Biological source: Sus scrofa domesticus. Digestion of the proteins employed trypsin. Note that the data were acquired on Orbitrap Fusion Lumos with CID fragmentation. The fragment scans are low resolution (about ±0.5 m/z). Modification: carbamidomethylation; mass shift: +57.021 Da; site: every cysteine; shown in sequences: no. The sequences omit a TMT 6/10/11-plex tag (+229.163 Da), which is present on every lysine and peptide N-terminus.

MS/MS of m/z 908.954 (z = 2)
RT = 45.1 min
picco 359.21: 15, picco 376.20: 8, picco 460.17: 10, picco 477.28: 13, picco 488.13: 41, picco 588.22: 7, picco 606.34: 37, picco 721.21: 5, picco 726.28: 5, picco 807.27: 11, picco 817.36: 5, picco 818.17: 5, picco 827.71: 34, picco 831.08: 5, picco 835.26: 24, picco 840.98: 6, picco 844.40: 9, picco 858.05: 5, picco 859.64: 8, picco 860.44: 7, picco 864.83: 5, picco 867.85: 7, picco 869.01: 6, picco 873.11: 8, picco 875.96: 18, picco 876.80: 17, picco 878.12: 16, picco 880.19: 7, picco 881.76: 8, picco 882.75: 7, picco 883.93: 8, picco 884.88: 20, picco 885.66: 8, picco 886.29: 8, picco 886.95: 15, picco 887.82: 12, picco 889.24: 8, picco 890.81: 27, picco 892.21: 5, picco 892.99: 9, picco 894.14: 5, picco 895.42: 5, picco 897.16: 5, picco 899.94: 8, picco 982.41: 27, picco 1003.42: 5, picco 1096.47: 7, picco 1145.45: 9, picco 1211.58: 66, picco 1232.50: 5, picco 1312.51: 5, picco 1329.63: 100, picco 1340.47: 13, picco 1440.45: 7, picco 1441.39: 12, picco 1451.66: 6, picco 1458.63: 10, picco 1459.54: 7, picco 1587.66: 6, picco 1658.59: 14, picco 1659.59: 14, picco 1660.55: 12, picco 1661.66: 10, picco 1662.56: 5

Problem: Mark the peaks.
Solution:
359.21: b1
376.20: y1
460.17: a2
477.28: y2
488.13: b2
588.22: y3-H2O
606.34: y3
721.21: y4
807.27: a5
835.26: b5 or y5
899.94: precursor-H2O^2+
982.41: y6 or b6
1096.47: b7
1145.45: y7
1211.58: b8
1232.50: y8
1329.63: y9
1340.47: b9
1441.39: b10
1458.63: y10
1459.54: y10 M+1

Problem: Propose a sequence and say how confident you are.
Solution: EEPSYFNDETK, probability 99%

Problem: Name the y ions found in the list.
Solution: y1, y2, y3, y4, y7, y8, y9 and y10.